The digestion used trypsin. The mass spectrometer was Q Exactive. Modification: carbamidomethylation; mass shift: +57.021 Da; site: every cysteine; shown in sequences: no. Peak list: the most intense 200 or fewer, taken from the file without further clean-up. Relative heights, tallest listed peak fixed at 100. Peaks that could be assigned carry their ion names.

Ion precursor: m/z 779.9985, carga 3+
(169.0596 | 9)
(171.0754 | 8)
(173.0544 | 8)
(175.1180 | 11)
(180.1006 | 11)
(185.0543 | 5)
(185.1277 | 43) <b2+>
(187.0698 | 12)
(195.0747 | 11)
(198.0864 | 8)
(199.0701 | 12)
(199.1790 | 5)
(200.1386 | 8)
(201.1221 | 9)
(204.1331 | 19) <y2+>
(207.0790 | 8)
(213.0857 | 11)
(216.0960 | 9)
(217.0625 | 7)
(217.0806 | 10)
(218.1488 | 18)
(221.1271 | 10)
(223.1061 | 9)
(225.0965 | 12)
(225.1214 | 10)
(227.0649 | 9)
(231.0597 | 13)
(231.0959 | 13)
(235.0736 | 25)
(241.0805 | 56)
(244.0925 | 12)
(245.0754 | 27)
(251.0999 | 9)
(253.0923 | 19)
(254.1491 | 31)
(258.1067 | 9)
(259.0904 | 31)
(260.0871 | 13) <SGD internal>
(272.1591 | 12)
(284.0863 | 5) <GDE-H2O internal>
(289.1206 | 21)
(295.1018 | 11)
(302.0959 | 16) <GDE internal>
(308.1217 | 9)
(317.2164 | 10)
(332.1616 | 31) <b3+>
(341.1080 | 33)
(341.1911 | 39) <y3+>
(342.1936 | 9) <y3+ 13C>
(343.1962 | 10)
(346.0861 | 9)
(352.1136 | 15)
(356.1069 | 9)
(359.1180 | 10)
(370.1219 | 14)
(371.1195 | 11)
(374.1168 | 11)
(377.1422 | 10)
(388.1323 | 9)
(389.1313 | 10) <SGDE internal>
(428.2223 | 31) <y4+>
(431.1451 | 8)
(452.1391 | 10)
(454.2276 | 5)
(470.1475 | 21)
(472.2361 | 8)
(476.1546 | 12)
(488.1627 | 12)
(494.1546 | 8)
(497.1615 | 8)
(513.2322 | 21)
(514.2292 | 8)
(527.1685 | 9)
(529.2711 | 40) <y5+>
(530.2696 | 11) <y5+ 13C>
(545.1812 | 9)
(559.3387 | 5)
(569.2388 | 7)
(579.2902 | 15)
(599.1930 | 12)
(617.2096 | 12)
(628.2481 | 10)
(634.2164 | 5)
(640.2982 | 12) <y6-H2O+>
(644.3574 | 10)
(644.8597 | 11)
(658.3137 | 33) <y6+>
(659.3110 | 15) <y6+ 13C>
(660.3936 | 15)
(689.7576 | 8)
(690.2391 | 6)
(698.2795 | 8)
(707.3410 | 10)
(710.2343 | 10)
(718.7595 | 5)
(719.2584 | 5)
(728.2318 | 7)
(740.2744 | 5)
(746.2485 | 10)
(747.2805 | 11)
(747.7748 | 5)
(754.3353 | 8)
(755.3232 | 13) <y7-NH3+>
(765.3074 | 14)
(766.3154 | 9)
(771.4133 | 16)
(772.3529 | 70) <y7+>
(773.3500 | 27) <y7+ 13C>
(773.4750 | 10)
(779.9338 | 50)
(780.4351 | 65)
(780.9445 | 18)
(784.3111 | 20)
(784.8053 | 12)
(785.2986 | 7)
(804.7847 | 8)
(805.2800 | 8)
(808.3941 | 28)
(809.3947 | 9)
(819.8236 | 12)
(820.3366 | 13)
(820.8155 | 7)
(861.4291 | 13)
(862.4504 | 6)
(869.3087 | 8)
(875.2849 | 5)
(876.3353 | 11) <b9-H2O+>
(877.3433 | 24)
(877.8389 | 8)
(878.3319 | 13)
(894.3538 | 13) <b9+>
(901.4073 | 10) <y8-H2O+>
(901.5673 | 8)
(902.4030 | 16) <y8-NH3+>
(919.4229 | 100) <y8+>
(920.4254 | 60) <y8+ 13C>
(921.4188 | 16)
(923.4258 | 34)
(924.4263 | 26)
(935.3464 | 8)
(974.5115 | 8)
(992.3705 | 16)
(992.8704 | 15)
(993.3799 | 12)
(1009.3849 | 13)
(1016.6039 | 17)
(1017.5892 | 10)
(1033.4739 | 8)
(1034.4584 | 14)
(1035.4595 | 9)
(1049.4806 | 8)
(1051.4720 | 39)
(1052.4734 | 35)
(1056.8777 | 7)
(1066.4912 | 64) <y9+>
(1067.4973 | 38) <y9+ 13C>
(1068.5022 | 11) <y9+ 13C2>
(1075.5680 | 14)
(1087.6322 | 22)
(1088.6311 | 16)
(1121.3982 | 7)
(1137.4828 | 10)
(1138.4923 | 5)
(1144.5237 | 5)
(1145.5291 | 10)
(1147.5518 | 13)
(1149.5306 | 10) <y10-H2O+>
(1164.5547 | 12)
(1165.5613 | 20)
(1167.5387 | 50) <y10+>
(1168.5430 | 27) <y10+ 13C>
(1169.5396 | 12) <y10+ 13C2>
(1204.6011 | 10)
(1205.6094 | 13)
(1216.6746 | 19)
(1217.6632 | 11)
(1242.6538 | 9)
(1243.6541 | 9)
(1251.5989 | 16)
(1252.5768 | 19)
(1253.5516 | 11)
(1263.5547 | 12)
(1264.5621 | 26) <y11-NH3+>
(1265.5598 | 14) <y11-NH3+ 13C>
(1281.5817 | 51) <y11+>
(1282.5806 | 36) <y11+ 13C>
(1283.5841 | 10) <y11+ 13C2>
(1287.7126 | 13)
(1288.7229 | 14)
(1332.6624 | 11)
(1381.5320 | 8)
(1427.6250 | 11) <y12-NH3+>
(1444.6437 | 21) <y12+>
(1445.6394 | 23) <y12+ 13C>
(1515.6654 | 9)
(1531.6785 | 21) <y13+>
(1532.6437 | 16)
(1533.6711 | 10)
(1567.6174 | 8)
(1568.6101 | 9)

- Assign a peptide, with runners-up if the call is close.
  AIM(ox)SSGDESYNTFFNETSHGK
Assignment confidence: 0.99
Other contenders: none found

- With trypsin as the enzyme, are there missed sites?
  None were missed.

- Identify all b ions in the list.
  b2, b3 and b9.

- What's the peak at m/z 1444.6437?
  m/z 1444.6437 is labelled y12+, which refers to the last 12 residues (YNTFFNETSHGK), charge 1+.